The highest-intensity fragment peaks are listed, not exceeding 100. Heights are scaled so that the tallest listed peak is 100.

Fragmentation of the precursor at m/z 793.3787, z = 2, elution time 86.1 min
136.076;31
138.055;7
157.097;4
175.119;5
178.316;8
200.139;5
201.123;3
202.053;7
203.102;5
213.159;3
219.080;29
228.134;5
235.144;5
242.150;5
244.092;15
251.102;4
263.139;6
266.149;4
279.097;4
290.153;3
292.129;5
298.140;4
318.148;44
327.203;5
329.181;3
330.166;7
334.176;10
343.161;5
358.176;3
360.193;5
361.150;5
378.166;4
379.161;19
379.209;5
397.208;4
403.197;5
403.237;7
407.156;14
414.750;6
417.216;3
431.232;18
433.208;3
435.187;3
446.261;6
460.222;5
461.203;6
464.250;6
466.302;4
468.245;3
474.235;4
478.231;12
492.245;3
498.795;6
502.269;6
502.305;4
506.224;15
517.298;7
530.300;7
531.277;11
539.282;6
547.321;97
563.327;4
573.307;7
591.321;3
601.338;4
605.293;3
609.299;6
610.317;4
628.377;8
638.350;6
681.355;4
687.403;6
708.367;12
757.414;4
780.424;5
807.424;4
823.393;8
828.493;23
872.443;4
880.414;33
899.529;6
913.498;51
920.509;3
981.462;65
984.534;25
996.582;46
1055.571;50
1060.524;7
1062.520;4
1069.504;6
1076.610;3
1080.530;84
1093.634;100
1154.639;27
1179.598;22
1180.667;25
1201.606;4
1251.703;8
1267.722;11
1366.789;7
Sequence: GADYVVTGDVTEFGR
Confidence: very strong, 99%
Alternatives: none found
PTMs: none; Formula: C69H104N18O25; Calculated mass: 1584.7420 Da; Error: +0.5 ppm; Intensity explained: 30%; Backbone bonds with an ion: 10 of 14; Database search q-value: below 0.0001; Neutral mass: 1584.743 Da
Fragment assignments:
m/z 1080.530: y10
m/z 981.462: y9
m/z 880.414: y8
m/z 136.076: immonium Y
m/z 1179.598: y11
m/z 379.161: a4
m/z 244.092: b3
m/z 506.224: b5
m/z 407.156: b4
m/z 708.367: y6
m/z 478.231: a5
m/z 823.393: y7
m/z 330.166: int. VTE
m/z 609.299: y5
m/z 175.119: y1
m/z 403.197: y7-18^2
m/z 379.209: y3
m/z 1062.520: y10-18
m/z 378.166: int. DYV
m/z 435.187: int. TEFG
m/z 605.293: b6

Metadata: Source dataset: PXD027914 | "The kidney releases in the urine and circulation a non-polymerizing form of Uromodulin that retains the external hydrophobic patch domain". Sample conditions: organism: Homo sapiens; method: Orbitrap Fusion Lumos, trypsin digest, EThcD. The proteins had been digested by trypsin. The experiment used HCD for fragmentation.